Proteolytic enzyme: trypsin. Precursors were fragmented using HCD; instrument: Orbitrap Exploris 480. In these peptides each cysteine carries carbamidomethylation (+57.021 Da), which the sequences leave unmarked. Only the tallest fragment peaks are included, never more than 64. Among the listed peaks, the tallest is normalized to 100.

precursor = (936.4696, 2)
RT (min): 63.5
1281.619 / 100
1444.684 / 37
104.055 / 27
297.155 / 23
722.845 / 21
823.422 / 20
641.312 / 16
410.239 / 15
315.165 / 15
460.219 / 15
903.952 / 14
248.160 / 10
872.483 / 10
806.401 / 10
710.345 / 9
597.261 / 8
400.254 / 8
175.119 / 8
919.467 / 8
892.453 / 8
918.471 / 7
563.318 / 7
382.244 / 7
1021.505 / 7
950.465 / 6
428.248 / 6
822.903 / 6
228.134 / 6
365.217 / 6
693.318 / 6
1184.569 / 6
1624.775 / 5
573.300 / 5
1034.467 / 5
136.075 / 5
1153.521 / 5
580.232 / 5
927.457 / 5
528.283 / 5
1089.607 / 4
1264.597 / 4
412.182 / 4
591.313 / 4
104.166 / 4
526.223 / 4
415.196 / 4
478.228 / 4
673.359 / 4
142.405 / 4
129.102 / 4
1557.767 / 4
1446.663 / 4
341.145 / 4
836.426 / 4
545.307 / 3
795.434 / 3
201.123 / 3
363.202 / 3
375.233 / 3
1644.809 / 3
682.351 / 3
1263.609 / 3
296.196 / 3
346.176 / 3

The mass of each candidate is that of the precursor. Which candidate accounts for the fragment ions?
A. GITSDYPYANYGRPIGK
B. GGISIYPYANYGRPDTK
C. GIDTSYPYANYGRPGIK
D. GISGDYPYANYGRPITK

Candidate B, GGISIYPYANYGRPDTK. The b and y ions that match come to 0 for A, 18 for B, 0 for C and 4 for D.

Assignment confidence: very high
Matched peaks: y1-H2O 129.10, immonium Y 136.08, IS internal 201.12, b3 228.13, y2 248.16, b4-H2O 297.16, b4 315.17, a5 400.25, b5-H2O 410.24, b5 428.25, a6 563.32, b6-H2O 573.30, b6 591.31, y11++ 641.31, y6 673.36, y12++ 722.85, y14++ 822.90, y7 836.43, parent-H2O++ 927.46, y8 950.47, y9 1021.51, y10 1184.57, y11-H2O 1263.61, y11-NH3 1264.60, y11 1281.62, y12 1444.68, y13 1557.77, b15 1624.78, y14 1644.81